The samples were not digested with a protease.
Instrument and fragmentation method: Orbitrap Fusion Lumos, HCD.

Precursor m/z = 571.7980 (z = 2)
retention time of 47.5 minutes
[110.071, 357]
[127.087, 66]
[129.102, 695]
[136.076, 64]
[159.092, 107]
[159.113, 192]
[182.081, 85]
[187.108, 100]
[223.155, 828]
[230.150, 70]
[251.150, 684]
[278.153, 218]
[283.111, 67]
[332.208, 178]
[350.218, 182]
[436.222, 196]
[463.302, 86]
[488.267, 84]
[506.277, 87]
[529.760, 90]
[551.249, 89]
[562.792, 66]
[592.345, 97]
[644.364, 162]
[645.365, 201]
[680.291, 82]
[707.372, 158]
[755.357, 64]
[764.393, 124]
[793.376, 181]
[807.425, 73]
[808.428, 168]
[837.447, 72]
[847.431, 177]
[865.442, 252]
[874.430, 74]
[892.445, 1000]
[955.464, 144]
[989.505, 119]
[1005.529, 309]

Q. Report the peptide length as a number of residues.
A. Residue count: 10.

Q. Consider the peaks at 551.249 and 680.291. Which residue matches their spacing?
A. Spacing 129.042 -> glutamate (E), residue mass 129.043.

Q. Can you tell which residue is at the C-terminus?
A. M (methionine).

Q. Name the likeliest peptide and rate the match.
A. HIVLEDGTKM [secure]

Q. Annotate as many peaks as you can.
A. y8 = 892.445 | a2 = 223.155 | b2 = 251.150 | H immonium = 110.071 | y9 = 1005.529 | b8 = 865.442 | y2 = 278.153 | y4 = 436.222 | b3 = 350.218 | y7 = 793.376 | b3-18 = 332.208 | b8-18 = 847.431 | b6 = 707.372 | b7 = 764.393 | b5 = 592.345 | y5 = 551.249 | b4 = 463.302 | b9-18^2 = 488.267 | y6 = 680.291 | y8-18 = 874.430 | a8 = 837.447 | int. TK = 230.150 | precursor-18^2 = 562.792

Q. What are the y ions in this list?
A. y2, y4, y5, y6, y7, y8 and y9.

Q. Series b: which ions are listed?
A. b2, b3, b4, b5, b6, b7 and b8.